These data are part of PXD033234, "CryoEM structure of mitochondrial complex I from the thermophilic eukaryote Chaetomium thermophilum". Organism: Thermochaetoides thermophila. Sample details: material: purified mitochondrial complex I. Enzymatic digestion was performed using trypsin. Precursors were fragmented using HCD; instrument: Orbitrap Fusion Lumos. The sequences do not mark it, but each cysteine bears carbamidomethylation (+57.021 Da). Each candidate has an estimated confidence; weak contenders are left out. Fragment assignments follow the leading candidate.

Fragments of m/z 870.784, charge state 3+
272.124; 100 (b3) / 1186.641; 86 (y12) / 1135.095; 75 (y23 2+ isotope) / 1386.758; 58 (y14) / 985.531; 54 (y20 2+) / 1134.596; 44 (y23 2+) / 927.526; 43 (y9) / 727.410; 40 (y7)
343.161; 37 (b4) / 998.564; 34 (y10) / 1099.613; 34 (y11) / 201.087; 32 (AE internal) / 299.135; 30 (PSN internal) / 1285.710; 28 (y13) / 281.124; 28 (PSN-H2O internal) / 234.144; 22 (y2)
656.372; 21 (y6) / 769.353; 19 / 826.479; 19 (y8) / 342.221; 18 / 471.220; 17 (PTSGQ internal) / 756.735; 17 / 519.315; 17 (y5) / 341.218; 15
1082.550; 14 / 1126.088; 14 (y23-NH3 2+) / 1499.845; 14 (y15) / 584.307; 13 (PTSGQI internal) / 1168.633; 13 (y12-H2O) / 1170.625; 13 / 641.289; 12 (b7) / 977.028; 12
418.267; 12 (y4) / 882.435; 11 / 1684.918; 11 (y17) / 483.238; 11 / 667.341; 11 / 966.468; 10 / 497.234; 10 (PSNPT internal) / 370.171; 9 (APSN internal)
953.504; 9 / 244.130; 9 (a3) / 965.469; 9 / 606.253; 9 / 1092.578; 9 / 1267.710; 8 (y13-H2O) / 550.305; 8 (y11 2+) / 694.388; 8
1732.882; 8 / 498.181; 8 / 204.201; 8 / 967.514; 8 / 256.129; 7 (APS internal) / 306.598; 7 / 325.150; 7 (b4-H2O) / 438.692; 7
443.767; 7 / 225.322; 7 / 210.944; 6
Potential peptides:
1) AAEAPSNPTSGQITVSTATVAHTAISK (prob. 99%)
Modifications: none
Calculated mass: 2609.3297 Da
Share of listed intensity explained: 79%
Bond coverage: 17 of 26
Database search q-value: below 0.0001
Protein: Uncharacterized protein (CTHT_0025040, G0S5P9)
Organism: Chaetomium thermophilum
Order not fixed by the main ion series: A1-E3, P5-N7, P8-S10, G11-Q12, A24-I25, S26-K27